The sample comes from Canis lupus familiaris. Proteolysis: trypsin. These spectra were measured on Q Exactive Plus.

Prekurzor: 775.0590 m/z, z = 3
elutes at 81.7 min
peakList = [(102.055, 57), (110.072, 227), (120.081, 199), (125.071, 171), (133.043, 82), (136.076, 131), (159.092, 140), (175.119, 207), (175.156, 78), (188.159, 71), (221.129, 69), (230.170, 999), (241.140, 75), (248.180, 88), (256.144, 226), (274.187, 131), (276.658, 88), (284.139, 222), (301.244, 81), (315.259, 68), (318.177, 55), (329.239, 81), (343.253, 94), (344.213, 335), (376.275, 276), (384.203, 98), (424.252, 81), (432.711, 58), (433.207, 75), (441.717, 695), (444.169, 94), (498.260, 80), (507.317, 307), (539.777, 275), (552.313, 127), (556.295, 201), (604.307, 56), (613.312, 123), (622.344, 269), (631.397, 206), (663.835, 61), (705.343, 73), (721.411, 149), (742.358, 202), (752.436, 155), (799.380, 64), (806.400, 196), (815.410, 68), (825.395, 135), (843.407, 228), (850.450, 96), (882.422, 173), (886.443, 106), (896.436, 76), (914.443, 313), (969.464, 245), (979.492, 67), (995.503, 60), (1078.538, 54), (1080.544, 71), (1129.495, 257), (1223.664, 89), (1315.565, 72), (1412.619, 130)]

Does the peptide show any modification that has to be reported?
Yes, list a TMT 6/10/11-plex tag on the N-terminus and a TMT 6/10/11-plex tag on K17.

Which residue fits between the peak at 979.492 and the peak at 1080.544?
A difference of 101.052 is observed; it matches threonine (T), residue mass 101.048.

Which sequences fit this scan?
- [TMT6plex]-GHGATNDLTFTEEVDMK[TMT6plex], very strong

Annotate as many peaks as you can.
230.170: tag ion
441.717: b7++
507.317: y2
376.275: y1
539.777: b9-H2O++
622.344: y3
110.072: immonium H
120.081: immonium F
882.422: b7
721.411: y4
552.313: b4
613.312: b10-H2O++
886.443: y13++
384.203: b6++
850.450: y5
276.658: b4++
424.252: b2
498.260: b8++
433.207: b7-NH3++
241.140: b3++
1080.544: y7
979.492: y6
663.835: b11-H2O++
995.503: b8
432.711: b7-H2O++
102.055: immonium E
318.177: b5-H2O++
1078.538: b9-H2O
Probably mixed in: [TMT6plex]-NPDGETAPWC[Carbamidomethyl]YTTNSEVR [z=3] - y1 175.119, y2 274.187, b3 556.295, y5 604.307, b5 742.358, y7 806.400, b6 843.407, b7 914.443, y8 969.464, y9 1129.495, y10 1315.565, y11 1412.619